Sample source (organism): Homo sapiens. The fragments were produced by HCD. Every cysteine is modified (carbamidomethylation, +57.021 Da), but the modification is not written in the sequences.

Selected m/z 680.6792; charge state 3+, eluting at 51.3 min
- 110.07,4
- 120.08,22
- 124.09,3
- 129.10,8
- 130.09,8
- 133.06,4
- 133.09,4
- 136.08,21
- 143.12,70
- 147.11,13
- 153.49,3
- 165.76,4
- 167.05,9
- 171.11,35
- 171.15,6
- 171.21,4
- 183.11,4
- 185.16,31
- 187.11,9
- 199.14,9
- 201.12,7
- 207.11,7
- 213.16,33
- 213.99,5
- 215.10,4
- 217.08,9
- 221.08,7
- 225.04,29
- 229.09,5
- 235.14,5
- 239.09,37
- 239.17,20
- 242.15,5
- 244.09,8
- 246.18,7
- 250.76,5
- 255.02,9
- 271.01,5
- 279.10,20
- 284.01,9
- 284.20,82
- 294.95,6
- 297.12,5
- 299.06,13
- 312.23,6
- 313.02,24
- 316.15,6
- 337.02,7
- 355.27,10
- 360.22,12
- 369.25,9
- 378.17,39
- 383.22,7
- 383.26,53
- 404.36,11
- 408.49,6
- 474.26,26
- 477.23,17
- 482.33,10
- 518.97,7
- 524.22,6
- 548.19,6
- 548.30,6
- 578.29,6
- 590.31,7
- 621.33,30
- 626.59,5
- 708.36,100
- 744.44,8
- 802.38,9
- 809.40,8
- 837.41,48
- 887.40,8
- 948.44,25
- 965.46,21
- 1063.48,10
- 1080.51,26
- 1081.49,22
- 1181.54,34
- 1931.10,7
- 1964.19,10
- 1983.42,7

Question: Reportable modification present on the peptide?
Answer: None to report.

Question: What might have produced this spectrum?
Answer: GIIVVYDVTDQESFNNVK
Confidence: confident, 99%

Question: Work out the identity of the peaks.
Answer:
mz,ion
120.08,imm F
129.10,y1-H2O
130.09,y1-NH3
136.08,imm Y
143.12,a2
147.11,y1
171.11,b2
171.15,int(VV-CO)
183.11,int(VT-H2O)
185.16,int(IV-CO)
187.11,int(DV-CO)
199.14,int(VV)
201.12,int(VT)
213.16,int(IV)
215.10,int(DV)
217.08,int(TD)
229.09,int(NN)
244.09,int(DQ)
246.18,y2
279.10,int(YD)
284.20,b3
312.23,int(IVV)
316.15,int(DVT)
355.27,a4
360.22,y3
378.17,int(VYD)
383.26,b4
474.26,y4
482.33,b5
621.33,y5
708.36,y6
837.41,y7
948.44,y8-NH3
965.46,y8
1181.54,y10